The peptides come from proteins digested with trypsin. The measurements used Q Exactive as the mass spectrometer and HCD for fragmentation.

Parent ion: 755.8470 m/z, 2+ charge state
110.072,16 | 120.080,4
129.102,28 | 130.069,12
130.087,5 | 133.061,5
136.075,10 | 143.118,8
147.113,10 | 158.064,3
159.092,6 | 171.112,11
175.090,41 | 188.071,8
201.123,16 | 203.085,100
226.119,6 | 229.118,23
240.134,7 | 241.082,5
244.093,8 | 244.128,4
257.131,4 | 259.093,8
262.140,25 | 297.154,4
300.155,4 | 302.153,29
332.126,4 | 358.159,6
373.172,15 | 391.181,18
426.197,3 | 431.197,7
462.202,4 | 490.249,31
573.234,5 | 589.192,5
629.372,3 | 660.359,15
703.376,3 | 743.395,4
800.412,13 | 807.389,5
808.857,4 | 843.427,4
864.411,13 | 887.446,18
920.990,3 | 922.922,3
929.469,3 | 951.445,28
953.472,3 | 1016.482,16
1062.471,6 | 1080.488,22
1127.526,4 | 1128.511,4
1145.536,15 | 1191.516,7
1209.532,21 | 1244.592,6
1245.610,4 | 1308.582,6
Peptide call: MAVEESGM(ox)GIVEDK, probability 99%
Modifications: oxidation on M8 | Formula: C61H103N15O25S2 | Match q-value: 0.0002 | Measured neutral mass: 1509.679 Da | Residues whose order the peaks leave open: M1-A2, G9-I10
Labelled peaks: y1 = 147.11 | y2 = 262.14 | y3 = 391.18 | y4 = 490.25 | y6 = 660.36 | y7 = 807.39 | y8 = 864.41 | y9 = 951.45 | y10 = 1080.49 | y11 = 1209.53 | y12 = 1308.58 | b2 = 203.09 | b3 = 302.15 | b4 = 431.20 | y1-H2O = 129.10 | y1-NH3 = 130.09 | y2-H2O = 244.13 | y3-H2O = 373.17 | y7-CH4SO = 743.40 | y8-CH4SO = 800.41 | y9-CH4SO = 887.45 | y10-H2O = 1062.47 | y11-CH4SO = 1145.54 | y11-H2O = 1191.52 | a2 = 175.09 | int AV-CO = 143.12 | int AV = 171.11 | int VE-CO = 201.12 | int VE = 229.12 | int EE-H2O = 241.08 | int EE = 259.09 | int AVE = 300.16 | int VEE = 358.16